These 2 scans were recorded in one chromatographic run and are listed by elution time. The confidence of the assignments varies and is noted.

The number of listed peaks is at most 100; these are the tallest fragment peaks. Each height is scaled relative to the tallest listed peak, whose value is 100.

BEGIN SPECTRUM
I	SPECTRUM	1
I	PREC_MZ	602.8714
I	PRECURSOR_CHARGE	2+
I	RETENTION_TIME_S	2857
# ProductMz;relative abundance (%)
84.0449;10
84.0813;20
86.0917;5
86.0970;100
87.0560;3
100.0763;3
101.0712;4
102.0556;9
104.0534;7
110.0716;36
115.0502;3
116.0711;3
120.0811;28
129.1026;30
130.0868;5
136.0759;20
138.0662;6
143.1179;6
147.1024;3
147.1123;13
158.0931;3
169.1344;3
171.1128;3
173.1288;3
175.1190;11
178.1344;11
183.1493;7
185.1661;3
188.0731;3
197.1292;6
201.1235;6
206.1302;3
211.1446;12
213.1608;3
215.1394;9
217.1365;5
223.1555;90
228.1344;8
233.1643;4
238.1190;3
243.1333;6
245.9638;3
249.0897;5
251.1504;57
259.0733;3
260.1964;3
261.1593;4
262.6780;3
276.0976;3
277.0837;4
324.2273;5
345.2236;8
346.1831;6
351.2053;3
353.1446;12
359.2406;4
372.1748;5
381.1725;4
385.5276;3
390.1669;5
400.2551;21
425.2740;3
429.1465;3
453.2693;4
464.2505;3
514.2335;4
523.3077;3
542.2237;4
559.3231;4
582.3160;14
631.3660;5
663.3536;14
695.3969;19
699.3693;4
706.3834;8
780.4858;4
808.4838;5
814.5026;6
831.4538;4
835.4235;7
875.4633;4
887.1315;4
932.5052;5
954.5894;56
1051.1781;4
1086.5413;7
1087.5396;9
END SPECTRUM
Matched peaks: 147.1123 is y1 +K; 260.1964 is y2 +I; 631.3660 is y5 +EEL; 954.5894 is y8 +PII; 251.1504 is b2 +HI; 129.1026 is y1-18; 130.0868 is y1-17; 223.1555 is a2; 183.1493 is internal IP-28; 211.1446 is internal IP; 215.1394 is internal IE-28; 243.1333 is internal IE; 324.2273 is internal IPI; 372.1748 is internal IEE; 453.2693 is internal PIIE; 582.3160 is internal PIIEE; 695.3969 is internal PIIEEL; 84.0449 is imm. E-18; 84.0813 is imm. K-17; 86.0970 is imm. L/I; 102.0556 is imm. E; 110.0716 is imm. H
Shortlist: {"HIPIIEELIK": "toss-up"}

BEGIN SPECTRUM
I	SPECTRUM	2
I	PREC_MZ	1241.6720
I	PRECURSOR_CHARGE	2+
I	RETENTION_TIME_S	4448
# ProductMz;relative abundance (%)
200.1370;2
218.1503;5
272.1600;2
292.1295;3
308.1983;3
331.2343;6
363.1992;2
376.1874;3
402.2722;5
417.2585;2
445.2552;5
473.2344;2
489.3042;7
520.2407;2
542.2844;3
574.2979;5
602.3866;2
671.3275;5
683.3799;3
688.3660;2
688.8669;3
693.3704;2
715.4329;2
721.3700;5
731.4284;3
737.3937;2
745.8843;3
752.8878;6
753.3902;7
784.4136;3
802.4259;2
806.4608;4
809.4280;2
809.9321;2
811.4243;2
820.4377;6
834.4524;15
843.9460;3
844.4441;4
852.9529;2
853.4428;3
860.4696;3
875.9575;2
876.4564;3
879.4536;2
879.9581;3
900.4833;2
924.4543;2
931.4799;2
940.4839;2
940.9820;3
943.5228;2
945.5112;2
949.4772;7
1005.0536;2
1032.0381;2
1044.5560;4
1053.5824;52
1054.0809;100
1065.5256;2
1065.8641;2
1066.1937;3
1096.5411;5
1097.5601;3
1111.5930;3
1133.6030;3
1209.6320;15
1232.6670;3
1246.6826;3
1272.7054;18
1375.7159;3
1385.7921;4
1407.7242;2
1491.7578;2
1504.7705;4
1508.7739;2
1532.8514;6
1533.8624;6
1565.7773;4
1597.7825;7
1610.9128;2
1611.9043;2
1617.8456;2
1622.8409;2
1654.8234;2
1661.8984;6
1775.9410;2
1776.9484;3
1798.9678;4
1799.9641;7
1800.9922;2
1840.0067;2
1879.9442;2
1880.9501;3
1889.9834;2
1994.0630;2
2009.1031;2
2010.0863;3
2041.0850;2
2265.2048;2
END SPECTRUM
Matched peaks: 218.1503 is y2 +AK; 331.2343 is y3 +L; 402.2722 is y4 +A; 489.3042 is y5 +S; 602.3866 is y6 +I; 731.4284 is y7 +E; 860.4696 is y8 +E; 1272.7054 is y12; 1385.7921 is y13 +L; 1532.8514 is y14 +F; 1661.8984 is y15 +E; 1798.9678 is y16 +H; 2009.1031 is y18 +PL; 1005.0536 is y18^2; 1053.5824 is y19^2 +P; 376.1874 is b3 +FLD; 473.2344 is b4 +P; 683.3799 is b6 +PL; 820.4377 is b7 +H; 949.4772 is b8 +E; 1096.5411 is b9 +F; 1209.6320 is b10 +L; 1407.7242 is b12 +PT; 1508.7739 is b13 +T; 811.4243 is b14^2 +L; 875.9575 is b15^2 +E; 1879.9442 is b16 +E; 940.4839 is b16^2; 802.4259 is b7-18; 931.4799 is b8-18; 745.8843 is b13-18^2; 1232.6670 is prec-17^2; 272.1600 is internal ISA; 308.1983 is internal PPL; 445.2552 is internal PPLH; 542.2844 is internal PTTLE; 574.2979 is internal PPLHE; 671.3275 is internal PTTLEE; 721.3700 is internal PPLHEF; 737.3937 is internal PLHEFL; 876.4564 is b15^2+i; 940.9820 is b16^2+i; 1054.0809 is y19^2+i; 1533.8624 is y14+i; 1799.9641 is y16+i; 1880.9501 is b16+i
Shortlist: {"FLDPPLHEFLPTTLEEISALAK selected as M+1": "very likely"}
Modified residues: none
Explained intensity: 68%

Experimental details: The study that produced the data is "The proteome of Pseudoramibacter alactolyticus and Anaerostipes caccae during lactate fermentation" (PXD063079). Species listed for the study: Anaerostipes caccae and Pseudoramibacter alactolyticus. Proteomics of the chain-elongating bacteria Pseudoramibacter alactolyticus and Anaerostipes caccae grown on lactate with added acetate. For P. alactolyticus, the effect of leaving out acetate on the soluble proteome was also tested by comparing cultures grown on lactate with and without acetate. Conditions of this sample: material: cells; time: mid-exponential phase. Digest: trypsin. Acquisition details: instrument Q Exactive, fragmentation HCD.